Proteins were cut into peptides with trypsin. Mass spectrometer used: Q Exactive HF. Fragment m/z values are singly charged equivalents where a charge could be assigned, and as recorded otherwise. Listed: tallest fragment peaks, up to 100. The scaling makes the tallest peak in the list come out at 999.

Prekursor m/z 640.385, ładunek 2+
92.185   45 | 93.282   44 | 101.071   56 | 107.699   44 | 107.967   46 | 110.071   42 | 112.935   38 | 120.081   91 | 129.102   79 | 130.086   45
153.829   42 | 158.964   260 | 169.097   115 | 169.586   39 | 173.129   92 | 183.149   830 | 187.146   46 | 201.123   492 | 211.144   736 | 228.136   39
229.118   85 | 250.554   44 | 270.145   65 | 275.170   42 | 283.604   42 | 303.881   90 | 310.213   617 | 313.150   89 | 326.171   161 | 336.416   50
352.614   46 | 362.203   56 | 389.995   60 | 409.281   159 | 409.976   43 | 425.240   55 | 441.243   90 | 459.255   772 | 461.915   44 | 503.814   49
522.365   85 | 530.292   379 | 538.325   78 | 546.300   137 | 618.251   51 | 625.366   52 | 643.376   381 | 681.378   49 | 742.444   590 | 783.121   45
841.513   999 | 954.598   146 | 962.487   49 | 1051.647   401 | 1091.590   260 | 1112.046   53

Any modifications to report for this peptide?
No, none to report.

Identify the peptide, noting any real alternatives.
DIPIVVLAPSQK
Certainty: 0.99

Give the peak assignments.
m/z 275.170: y2
m/z 362.203: y3
m/z 459.255: y4
m/z 530.292: y5
m/z 643.376: y6
m/z 742.444: y7
m/z 841.513: y8
m/z 954.598: y9
m/z 1051.647: y10
m/z 229.118: b2
m/z 326.171: b3
m/z 538.325: b5
m/z 129.102: y1-H2O
m/z 130.086: y1-NH3
m/z 441.243: y4-H2O
m/z 625.366: y6-H2O
m/z 201.123: a2
m/z 169.097: AP internal
m/z 183.149: IP-CO internal
m/z 211.144: IP internal
m/z 310.213: PIV internal
m/z 313.150: PSQ internal
m/z 409.281: PIVV internal
m/z 522.365: PIVVL internal
m/z 101.071: Q immonium